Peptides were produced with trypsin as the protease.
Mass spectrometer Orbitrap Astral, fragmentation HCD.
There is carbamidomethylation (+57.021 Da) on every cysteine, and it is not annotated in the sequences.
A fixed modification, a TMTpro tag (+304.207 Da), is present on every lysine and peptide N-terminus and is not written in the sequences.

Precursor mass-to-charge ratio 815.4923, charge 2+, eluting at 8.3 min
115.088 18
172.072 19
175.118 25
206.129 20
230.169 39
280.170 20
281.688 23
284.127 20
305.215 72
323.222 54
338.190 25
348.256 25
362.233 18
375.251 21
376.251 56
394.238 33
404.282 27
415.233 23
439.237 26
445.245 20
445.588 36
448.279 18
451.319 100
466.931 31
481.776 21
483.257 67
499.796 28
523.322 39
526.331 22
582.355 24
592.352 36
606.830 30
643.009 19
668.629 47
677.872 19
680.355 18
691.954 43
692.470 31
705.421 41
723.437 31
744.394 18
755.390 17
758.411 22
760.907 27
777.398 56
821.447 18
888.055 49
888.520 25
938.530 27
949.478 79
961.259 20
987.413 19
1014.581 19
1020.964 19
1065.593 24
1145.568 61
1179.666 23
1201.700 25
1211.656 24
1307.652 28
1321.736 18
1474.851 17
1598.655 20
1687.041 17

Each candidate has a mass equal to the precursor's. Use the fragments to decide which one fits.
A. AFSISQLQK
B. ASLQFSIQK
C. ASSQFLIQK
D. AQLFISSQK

Pick A, AFSISQLQK. Per candidate, the matched b and y ions number 7 for A, 5 for B, 5 for C and 3 for D.

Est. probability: 95%
Assignments: {"intact tag": 305.22, "a1": 348.26, "b1": 376.25, "y1": 451.32, "b2": 523.32, "a3": 582.36, "b3-H2O": 592.35, "y3": 692.47, "b4-H2O": 705.42, "b4": 723.44, "b6": 938.53, "b8": 1179.67}